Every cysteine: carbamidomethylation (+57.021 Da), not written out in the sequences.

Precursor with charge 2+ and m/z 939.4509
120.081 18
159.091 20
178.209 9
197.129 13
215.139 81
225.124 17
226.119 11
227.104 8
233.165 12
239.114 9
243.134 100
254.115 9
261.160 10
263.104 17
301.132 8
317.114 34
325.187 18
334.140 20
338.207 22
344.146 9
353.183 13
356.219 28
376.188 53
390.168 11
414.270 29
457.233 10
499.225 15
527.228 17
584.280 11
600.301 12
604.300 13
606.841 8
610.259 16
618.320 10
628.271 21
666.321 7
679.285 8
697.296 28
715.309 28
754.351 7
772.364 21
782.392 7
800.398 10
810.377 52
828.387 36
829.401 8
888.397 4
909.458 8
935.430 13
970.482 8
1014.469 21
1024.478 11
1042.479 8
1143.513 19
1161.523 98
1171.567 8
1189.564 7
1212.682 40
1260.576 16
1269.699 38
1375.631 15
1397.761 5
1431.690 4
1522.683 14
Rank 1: ELLFDVPEYHTSIWE (firm)
Molecular formula: C89H124N18O27
Calculated mass: 1876.8883 Da
Precursor mass error: -0.6 ppm
Observed mass: 1876.887 Da
Annotation:
y2+: 334.140
y6+: 772.364
y7+: 935.430
y9+: 1161.523
y10+: 1260.576
y11+: 1375.631
y12+: 1522.683
b2+: 243.134
b3+: 356.219
b5+: 618.320
b12+: 1431.690
y6-H2O+: 754.351
y9-H2O+: 1143.513
b2-H2O+: 225.124
b3-H2O+: 338.207
b5-H2O+: 600.301
a2+: 215.139
internal VP: 197.129
internal PE: 227.104
internal LF-CO: 233.165
internal HT: 239.114
internal LF: 261.160
internal FD: 263.104
internal YH: 301.132
internal LFD: 376.188
internal PEY: 390.168
internal PEYH: 527.228
internal PEYHT: 628.271
internal PEYHTS: 715.309
Imm-F: 120.081
Imm-W: 159.091

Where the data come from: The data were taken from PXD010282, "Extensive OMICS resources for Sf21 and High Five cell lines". The study covers Spodoptera frugiperda and Trichoplusia ni. Digested with trypsin. Where isotope peaks gave a fragment's charge, it was converted to its singly charged m/z.